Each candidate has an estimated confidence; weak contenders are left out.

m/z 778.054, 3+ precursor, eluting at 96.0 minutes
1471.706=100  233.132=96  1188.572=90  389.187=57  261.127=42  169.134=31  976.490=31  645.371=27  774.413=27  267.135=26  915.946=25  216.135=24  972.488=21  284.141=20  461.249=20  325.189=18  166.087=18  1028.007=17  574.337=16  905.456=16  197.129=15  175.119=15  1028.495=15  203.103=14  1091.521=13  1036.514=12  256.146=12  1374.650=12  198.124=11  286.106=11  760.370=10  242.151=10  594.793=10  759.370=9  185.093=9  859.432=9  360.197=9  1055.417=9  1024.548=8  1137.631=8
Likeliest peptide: M[+15.9949]LQLGSSKPWPDAMEAITGQR
Reliability: high
Molecular formula: C100H162N28O32S2 | Intensity explained: 81% | Cleavages seen: 15 of 20 | Organism: Bombyx mori | Order not shown by the fragments: M1-L2, G5-K8, G19-Q20
Labelled peaks: y1 (175.119), b2-CH4SO (197.129), SK-H2O internal (198.124), SK internal (216.135), a2 (233.132), LQ internal (242.151), PW-CO internal (256.146), b2 (261.127), PW internal (284.141), b3-CH4SO (325.189), y3 (360.197), b3 (389.187), y4 (461.249), y5 (574.337), y11(2+) (594.793), y6 (645.371), y7 (774.413), y8 (905.456), y17(2+) (915.946), y18(2+) (972.488), y9 (976.490), y19-NH3(2+) (1028.007), y19(2+) (1036.514), y10 (1091.521), y11 (1188.572), y12 (1374.650), y13 (1471.706)

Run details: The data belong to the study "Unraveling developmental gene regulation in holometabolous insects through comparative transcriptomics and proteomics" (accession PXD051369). Sample from Bombyx mori. The sample: material: whole animal; time: pupa, day 3 post-pupation; stage: pupa. Digestion protease: trypsin. Run on Orbitrap Exploris 480, fragmented with HCD.